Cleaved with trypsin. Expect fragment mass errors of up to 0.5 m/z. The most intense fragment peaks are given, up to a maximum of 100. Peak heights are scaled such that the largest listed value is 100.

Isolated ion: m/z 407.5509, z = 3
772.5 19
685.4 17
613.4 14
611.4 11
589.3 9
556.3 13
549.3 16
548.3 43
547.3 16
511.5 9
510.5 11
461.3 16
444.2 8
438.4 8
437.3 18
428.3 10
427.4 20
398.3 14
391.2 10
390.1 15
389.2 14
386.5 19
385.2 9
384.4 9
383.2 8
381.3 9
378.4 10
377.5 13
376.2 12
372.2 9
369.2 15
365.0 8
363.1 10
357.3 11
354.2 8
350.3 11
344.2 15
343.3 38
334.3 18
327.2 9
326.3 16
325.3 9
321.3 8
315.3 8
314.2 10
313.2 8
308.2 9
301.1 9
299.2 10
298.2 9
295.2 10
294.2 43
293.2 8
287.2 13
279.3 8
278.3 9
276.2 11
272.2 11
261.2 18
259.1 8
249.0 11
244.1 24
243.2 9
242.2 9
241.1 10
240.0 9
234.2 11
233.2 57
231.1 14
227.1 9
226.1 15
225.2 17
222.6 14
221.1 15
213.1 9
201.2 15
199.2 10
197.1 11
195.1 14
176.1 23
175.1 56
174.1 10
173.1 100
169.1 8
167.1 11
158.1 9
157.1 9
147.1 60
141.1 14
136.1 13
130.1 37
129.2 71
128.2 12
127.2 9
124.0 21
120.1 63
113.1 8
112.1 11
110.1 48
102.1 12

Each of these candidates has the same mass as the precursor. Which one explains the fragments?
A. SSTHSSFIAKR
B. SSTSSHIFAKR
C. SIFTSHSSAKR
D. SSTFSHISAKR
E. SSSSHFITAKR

SIFTSHSSAKR, option C.

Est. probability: 99%
Fragment annotation: y1+ (175.1), y4+ (461.3), y5+ (548.3), y6+ (685.4), y6++ (343.3), y7+ (772.5), y8++ (437.3), b2+ (201.2), y4-NH3+ (444.2), a2+ (173.1), immonium H (110.1), immonium F (120.1), y5+ 13C (549.3)